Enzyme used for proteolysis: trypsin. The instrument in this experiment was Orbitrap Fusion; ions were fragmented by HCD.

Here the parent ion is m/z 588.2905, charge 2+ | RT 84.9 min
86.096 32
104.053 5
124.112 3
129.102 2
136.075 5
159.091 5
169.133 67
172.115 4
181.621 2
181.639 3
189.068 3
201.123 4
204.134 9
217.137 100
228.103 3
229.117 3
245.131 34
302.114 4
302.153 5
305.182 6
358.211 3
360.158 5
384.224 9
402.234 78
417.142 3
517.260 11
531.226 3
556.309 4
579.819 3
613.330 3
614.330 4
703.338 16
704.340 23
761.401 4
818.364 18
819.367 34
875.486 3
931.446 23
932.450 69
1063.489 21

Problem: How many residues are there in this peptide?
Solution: Length: 10 residues.

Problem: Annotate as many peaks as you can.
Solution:
Imm-L/I: 86.10
Imm-M: 104.05
y1-18: 129.10
Imm-W: 159.09
internal-LD-28: 201.12
y2: 204.13
a2: 217.14
internal-LD: 229.12
b2: 245.13
internal-DW: 302.11
y3: 305.18
b3: 358.21
internal-MLD: 360.16
y4-18: 384.22
y4: 402.23
internal-DWD: 417.14
y5: 517.26
y6: 703.34
y7: 818.36
y8: 931.45

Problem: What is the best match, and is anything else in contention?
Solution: IMLDWDPTGK
ID confidence: 99%

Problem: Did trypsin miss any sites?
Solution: None were missed.

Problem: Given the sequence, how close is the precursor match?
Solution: Against the calculated m/z of 588.2919, the error is -2.4 ppm.

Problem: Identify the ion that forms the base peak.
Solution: That's a2 at m/z 217.137, in other words the first 2 residues (IM), charge 1+, minus CO.